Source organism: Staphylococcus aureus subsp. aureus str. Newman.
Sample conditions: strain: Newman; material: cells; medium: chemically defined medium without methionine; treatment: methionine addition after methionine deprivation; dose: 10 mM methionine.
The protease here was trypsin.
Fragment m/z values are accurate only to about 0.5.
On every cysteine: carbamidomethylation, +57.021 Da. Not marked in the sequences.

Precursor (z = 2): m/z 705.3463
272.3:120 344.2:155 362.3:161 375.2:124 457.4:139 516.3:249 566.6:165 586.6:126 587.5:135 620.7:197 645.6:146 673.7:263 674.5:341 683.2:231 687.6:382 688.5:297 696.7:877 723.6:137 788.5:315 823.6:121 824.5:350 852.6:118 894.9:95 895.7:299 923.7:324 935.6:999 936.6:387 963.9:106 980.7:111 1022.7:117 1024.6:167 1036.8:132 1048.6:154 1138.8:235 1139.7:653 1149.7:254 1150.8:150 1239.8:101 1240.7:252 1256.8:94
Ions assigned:
ion	m/z
b3-H2O	344.2
b3	362.3
b4-H2O	457.4
precursor-H2O²⁺	696.7
y6	788.5
y7	935.6
y7 iso1	936.6
y8	1048.6
y9	1149.7
y9 iso1	1150.8
Peptide: METIFDYNQIK[+8.0142]
Confidence in the match: high, 99%
Lower-ranked matches: -
Modified residues: a heavy SILAC label on K11 | Elemental formula: C57[13C]6H96N12[15N]2O20S | Monoisotopic mass: 1408.6788 Da | Mass error: -0.5 ppm | Protein match: 3-hydroxyacyl-[acyl-carrier-protein] dehydratase FabZ (fabZ, A6QIU3) | Residues: 1-11 | Species: Staphylococcus aureus | Stretches of unproven order: M1-E2, D6-K11